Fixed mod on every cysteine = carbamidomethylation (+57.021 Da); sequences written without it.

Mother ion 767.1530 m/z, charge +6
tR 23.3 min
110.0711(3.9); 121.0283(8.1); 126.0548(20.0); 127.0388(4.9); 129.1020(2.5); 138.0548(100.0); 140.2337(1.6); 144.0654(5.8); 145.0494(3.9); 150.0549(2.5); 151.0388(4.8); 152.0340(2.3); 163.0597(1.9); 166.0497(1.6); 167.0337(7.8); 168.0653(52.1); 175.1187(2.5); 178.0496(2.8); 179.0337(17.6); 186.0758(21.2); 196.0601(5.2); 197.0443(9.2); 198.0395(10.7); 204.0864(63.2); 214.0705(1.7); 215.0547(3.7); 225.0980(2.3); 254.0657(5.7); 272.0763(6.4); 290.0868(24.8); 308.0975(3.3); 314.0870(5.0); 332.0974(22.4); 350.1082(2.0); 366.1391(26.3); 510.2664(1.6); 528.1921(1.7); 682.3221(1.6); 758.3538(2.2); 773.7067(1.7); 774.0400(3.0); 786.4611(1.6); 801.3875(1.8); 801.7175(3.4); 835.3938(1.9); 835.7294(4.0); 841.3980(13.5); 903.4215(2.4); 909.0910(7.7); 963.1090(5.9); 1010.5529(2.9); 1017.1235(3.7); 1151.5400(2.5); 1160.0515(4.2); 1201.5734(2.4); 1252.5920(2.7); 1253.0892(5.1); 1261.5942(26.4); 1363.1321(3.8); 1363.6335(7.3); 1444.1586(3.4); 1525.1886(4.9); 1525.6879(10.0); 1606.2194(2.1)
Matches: {"HSIEHFNN(HexNAc5Hex4NeuGc2)NTDHSHLFTLR picked at isotope +1": "fairly confident, 90%"}
Formula: C187H286N40O94
Theoretical neutral mass: 4595.8829 Da
Bond coverage: 4 of 18
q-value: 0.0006
Taxon: Mus musculus
Measured neutral mass: 4596.874 Da (M+1 peak)
Assigned peaks:
immonium H	110.07
HexNAc fragment	138.05
HexNAc fragment	144.07
HexNAc-2H2O	168.07
y1	175.12
HexNAc-H2O	186.08
HexNAc	204.09
b2	225.10
NeuGc-H2O	290.09
NeuGc	308.10
HexHexNAc	366.14
Hex2HexNAc	528.19
Y0^3+	773.71
Y0^3+ isotope	774.04
y6	786.46
Y1^3+	841.40
Y2^3+	909.09
Y3^3+	963.11
y8	1010.55
Y4^3+	1017.12
Y0^2+	1160.05
Y1^2+	1261.59
Y2^2+	1363.13
Y2^2+ isotope	1363.63
Y3^2+	1444.16
Y4^2+	1525.19
Y4^2+ isotope	1525.69
Y5^2+	1606.22

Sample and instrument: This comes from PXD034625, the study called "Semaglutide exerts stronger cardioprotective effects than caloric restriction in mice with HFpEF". The sample was sourced from Mus musculus. Recorded for this sample: material: blood plasma. Enzyme: trypsin. For these spectra the fragmentation method was HCD.